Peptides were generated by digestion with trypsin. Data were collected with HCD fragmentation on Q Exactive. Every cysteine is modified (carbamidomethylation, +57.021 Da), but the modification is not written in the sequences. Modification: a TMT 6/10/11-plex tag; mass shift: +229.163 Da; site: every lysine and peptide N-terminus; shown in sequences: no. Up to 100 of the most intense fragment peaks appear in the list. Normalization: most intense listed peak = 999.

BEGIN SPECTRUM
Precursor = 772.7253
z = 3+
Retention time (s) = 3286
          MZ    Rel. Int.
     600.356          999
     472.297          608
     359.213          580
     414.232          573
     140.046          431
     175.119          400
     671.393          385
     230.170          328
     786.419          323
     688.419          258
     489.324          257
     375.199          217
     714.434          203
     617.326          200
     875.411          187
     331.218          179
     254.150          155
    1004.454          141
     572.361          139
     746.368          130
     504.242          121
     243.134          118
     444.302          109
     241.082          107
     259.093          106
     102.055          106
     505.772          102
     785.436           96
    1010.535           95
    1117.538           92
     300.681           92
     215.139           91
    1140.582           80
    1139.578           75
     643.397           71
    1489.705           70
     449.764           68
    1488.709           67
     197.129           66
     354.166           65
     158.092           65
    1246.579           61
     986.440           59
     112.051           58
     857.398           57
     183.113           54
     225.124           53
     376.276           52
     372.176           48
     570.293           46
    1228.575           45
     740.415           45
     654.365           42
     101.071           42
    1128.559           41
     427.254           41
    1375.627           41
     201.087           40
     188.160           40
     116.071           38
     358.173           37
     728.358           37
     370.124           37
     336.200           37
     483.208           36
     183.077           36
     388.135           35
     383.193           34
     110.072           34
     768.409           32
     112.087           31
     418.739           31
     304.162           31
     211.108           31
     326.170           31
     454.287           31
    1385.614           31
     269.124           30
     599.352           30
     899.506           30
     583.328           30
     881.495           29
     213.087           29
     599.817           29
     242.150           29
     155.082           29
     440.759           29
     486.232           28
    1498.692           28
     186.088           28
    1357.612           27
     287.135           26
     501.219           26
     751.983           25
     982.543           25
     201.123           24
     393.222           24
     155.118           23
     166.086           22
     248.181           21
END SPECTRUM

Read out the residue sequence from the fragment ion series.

In neutral form, the 3+ precursor at m/z 772.7253 has a mass of 2315.154 Da.

From the C-terminus, the y series, with water plus one proton (19.018) as its origin:
y1 175.119: +156.101 = R
y2 304.162: +129.043 = E
y3 375.199: +71.037 = A
y4 504.242: +129.043 = E
y5 617.326: +113.084 = L/I
y6 746.368: +129.042 = E
y7 875.411: +129.043 = E
y8 1004.454: +129.043 = E
y9 1117.538: +113.084 = L/I
y10 1246.579: +129.041 = E
y11 1375.627: +129.048 = E
y12 1488.709: +113.082 = L/I
Interval from the last y ion to the full peptide (MH+): 827.45 = a gap (residues unknown)

So far the sequence reads [827.45 Da]LEELEEELEAER, with masses in place of the unread parts. Each L may be isoleucine.

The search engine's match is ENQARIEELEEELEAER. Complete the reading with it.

The gap of 827.45 is [+229.1629]-ENQAR, calculated 827.445.
Total: 2315.144 Da calculated, 2315.154 Da from the precursor.

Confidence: 99%
Peak annotations: immonium Q (101.07), immonium E (102.06), immonium R-17 (112.09), y_1-17 (158.09), y_1 (175.12), tag ion (230.17), y_2-17 (287.14), y_2 (304.16), a_1 (331.22), IEE-18 internal (354.17), y_3-17 (358.17), b_1 (359.21), EEE-18 internal (370.12), IEE internal (372.18), y_3 (375.20), EEE internal (388.14), y_4-18 (486.23), EELE internal (501.22), y_4 (504.24), y_5 (617.33), y_6-18 (728.36), y_6 (746.37), y_7-18 (857.40), y_7 (875.41), y_8-18 (986.44), y_8 (1004.45), y_9 (1117.54), y_10-18 (1228.58), y_10 (1246.58), y_11-18 (1357.61), y_11 (1375.63), y_12 (1488.71), y_12 isotope (1489.71)